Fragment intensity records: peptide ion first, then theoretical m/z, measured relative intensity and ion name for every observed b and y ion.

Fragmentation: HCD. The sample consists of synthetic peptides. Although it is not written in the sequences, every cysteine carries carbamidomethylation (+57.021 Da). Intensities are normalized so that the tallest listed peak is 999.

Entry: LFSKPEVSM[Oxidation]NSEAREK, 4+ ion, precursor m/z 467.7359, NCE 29
(147.1128 20) <y1>|(252.1505 10) <y4^2>|(261.1598 50) <b2>
(356.4977 10) <y9^3>|(360.1878 20) <y6^2>|(417.2092 20) <y7^2>
(432.2565 20) <y3>|(464.8857 110) <y12^3>|(490.7269 20) <y8^2>
(503.2936 80) <y4>|(507.5840 80) <y13^3>|(534.2429 70) <y9^2>
(536.5947 180) <y14^3>|(583.7772 60) <y10^2>|(585.6174 509) <y15^3>
(632.3362 90) <y5>|(648.2985 40) <y11^2>|(696.8248 999) <y12^2>
(719.3682 60) <y6>|(760.8723 40) <y13^2>|(804.3883 50) <y14^2>
(833.4112 40) <y7>|(1067.4786 30) <y9>|(1166.5470 10) <y10>

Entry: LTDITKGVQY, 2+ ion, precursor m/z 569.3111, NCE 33
(182.0812 759) <y1>|(215.1390 769) <b2>|(310.1397 170) <y2>
(330.1660 709) <b3>|(443.2500 60) <b4>|(466.2296 30) <y4>
(544.2977 70) <b5>|(594.3246 460) <y5>|(672.3926 40) <b6>
(695.3723 829) <y6>|(729.4141 150) <b7>|(808.4564 390) <y7>
(828.4825 210) <b8>|(923.4833 999) <y8>|(956.5411 90) <b9>
(1024.5310 430) <y9>

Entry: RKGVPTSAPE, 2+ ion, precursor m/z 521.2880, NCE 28
(245.1132 999) <y2>|(316.1503 50) <y3>|(399.2350 160) <b8^2>
(441.2932 70) <b4>|(447.7614 50) <b9^2>|(601.2828 40) <y6>
(639.3937 20) <b6>|(726.4257 50) <b7>|(757.3727 460) <y8>
(797.4628 719) <b8>

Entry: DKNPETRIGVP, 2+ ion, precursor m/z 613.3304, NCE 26
(116.0706 210) <y1>|(215.1390 20) <y2>|(244.1292 410) <b2>
(358.1721 400) <b3>|(434.7480 50) <y8^2>|(477.7538 20) <b8^2>
(491.7694 60) <y9^2>|(506.2645 50) <b9^2>|(541.3456 20) <y5>
(555.7988 999) <b10^2>|(584.2675 10) <b5>|(642.3933 50) <y6>
(771.4359 30) <y7>|(841.4163 10) <b7>|(868.4887 819) <y8>
(954.5003 10) <b8>|(982.5316 310) <y9>|(1011.5218 30) <b9>
(1110.5902 120) <b10>

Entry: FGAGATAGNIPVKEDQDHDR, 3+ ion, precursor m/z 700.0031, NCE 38
(175.1190 280) <y1>|(205.0972 749) <b2>|(276.1343 100) <b3>
(290.1459 60) <y2>|(333.1557 60) <b4>|(427.2048 619) <y3>
(505.2405 10) <b6>|(521.7311 140) <y8^2>|(542.2318 50) <y4>
(571.2653 40) <y9^2>|(619.7916 360) <y10^2>|(670.2903 300) <y5>
(676.3337 20) <y11^2>|(761.8658 90) <y13^2>|(785.3173 180) <y6>
(797.3844 100) <y14^2>|(847.9083 60) <y15^2>|(883.4268 20) <y16^2>
(911.9376 40) <y17^2>|(914.3599 260) <y7>|(975.9669 10) <y19^2>
(1042.4548 230) <y8>|(1141.5232 100) <y9>|(1238.5760 999) <y10>
(1351.6600 60) <y11>|(1522.7245 20) <y13>

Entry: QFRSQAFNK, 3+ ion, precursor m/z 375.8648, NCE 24
(147.1128 558) <y1>|(204.6157 139) <y3^2>|(240.1343 46) <y4^2>
(261.1557 604) <y2>|(408.2242 999) <y3>|(425.7301 186) <y7^2>
(479.2613 720) <y4>|(490.2408 256) <b8^2>|(499.2643 534) <y8^2>
(519.2674 953) <b4>

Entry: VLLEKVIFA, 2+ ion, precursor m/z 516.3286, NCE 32
(213.1598 999) <b2>|(237.1234 569) <y2>|(326.2438 80) <b3>
(350.2074 30) <y3>|(410.2524 70) <y7^2>|(449.2758 30) <y4>
(455.2864 90) <b4>|(577.3708 240) <y5>|(583.3813 919) <b5>
(682.4498 330) <b6>|(706.4134 410) <y6>|(795.5339 280) <b7>
(819.4974 839) <y7>|(932.5815 130) <y8>|(942.6023 50) <b8>

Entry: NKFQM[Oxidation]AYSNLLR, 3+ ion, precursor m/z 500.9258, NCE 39
(175.1190 729) <y1>|(243.1452 80) <b2>|(259.6397 60) <b4^2>
(288.2030 180) <y2>|(333.1574 110) <b5^2>|(390.2136 60) <b3>
(401.2871 160) <y3>|(515.3300 260) <y4>|(518.2722 160) <b4>
(602.3621 999) <y5>|(665.3076 40) <b5>|(693.8635 10) <y11^2>
(736.3447 60) <b6>|(765.4254 340) <y6>|(836.4625 150) <y7>